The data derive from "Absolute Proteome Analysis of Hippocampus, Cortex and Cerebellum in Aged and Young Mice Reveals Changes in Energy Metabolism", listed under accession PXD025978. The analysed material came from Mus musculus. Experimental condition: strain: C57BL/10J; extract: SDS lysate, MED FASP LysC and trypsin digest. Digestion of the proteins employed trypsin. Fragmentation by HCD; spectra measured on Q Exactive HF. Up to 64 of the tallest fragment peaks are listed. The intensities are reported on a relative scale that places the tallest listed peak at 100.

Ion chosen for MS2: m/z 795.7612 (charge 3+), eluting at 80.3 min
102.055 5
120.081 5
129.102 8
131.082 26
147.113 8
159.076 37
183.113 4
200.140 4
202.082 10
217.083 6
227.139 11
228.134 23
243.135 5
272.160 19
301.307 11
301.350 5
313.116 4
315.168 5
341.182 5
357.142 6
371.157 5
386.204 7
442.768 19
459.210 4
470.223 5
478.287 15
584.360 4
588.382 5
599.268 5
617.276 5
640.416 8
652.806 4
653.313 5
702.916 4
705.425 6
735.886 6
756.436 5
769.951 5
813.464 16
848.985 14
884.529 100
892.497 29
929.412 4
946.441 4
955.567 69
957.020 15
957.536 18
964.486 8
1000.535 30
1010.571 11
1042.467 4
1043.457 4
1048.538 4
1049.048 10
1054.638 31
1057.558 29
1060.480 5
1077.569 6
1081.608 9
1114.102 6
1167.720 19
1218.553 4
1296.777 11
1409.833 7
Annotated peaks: y1 +K 147.113, y5 588.382, y8 +PAQ 884.529, y8 2+ 442.768, y9 +A 955.567, y9 2+ 478.287, y10 +V 1054.638, y11 +L 1167.720, y11 2+ 584.360, y13 2+ +LE 705.425, y14 2+ +E 769.951, y15 2+ +S 813.464, y16 2+ +A 848.985, y17 2+ +S 892.497, y18 2+ +E 957.020, y19 2+ +S 1000.535, y20 2+ +N 1057.558, y21 2+ +L 1114.102, b2 +SA 159.076, b3 +L 272.160, b4 +N 386.204, b12 1218.553, y1-H2O 129.102, y20-NH3 2+ 1049.048, a2 131.082, LN-CO internal 200.140, NS internal 202.082, SE internal 217.083, LN internal 228.134, EL internal 243.135, LNS internal 315.168, SELE internal 459.210, immonium E 102.055
Peptide: SALNSESASELELVAPAQARLTK
Confidence in the match: 99%
Chemical formula: C101H173N29O37
Bond coverage: 15 of 22
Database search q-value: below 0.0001
Observed mass: 2384.262 Da